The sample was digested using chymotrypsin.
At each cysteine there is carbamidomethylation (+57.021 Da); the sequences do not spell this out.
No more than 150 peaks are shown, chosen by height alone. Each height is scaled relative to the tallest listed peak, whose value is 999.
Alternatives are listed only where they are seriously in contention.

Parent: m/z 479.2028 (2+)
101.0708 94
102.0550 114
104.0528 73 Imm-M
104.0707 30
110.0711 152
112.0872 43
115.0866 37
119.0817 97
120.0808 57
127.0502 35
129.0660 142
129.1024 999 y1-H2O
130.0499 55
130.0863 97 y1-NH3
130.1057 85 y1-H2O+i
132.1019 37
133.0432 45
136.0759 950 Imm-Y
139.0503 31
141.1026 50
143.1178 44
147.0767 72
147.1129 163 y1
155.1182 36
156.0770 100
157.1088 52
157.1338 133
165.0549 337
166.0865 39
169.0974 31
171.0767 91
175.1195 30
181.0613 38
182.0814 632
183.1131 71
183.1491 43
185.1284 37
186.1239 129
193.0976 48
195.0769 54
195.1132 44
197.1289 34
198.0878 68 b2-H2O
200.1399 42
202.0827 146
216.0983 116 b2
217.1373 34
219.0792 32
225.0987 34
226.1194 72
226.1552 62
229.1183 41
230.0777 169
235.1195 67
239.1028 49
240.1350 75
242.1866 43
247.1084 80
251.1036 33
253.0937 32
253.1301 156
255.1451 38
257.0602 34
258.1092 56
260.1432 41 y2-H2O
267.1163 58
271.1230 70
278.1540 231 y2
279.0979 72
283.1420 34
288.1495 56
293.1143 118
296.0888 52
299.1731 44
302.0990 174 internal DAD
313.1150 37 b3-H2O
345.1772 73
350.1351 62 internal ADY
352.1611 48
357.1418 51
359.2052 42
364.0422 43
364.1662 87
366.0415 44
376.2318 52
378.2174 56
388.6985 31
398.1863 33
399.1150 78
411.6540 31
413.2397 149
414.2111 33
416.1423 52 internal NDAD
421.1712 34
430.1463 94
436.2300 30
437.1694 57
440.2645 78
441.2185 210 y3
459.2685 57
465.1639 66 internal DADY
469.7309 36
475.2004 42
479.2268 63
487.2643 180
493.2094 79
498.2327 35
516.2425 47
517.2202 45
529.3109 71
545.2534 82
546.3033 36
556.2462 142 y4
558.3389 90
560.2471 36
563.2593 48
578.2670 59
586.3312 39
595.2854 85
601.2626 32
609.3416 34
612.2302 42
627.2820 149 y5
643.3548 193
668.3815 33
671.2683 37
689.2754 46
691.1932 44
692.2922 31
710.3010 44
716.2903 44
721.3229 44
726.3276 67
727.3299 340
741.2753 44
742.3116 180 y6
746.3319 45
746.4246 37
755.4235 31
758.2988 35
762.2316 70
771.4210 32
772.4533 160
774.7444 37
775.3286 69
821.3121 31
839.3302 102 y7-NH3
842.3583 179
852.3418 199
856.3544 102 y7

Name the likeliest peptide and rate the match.
TNDADYMK
Estimated confidence: high, 99%